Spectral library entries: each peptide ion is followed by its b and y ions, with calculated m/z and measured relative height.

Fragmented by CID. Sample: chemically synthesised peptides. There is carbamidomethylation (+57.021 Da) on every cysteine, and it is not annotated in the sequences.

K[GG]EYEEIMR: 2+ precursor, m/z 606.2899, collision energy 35
175.12 2 y1
306.16 13 y2
372.19 17 b2
419.24 16 y3
535.25 15 b3
548.29 19 y4
664.29 6 b4
677.33 27 y5
793.34 7 b5
840.39 100 y6
906.42 9 b6
969.43 13 y7
1037.46 7 b7

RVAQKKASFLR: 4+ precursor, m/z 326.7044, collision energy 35
144.61 1 y2(2+)
164.11 1 b3(2+)
175.12 16 y1
218.14 6 y3(2+)
228.14 7 b4(2+)
256.18 28 b2
261.66 7 y4(2+)
283.85 3 y7(3+)
288.20 100 y2
290.52 4 b8(3+)
292.19 3 b5(2+)
327.21 6 b3
339.54 4 b9(3+)
350.21 3 y9(3+)
356.23 9 b6(2+)
361.22 6 y6(2+)
377.23 4 b10(3+)
383.24 10 y10(3+)
391.75 10 b7(2+)
425.27 25 y7(2+)
435.27 24 y3
455.27 9 b4
489.30 3 y8(2+)
508.80 6 b9(2+)
522.30 4 y4
524.82 1 y9(2+)
583.37 3 b5
593.34 4 y5

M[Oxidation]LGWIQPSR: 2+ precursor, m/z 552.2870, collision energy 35
175.12 3 y1
244.13 1 y4(2+)
261.13 29 b2
262.15 4 y2
300.68 1 y5(2+)
318.15 19 b3
359.20 100 y3
478.77 1 y8(2+)
487.26 69 y4
504.23 49 b4
600.35 93 y5
617.31 41 b5
745.37 56 b6
786.43 33 y6
842.42 2 b7
843.45 91 y7
929.45 3 b8
956.53 3 y8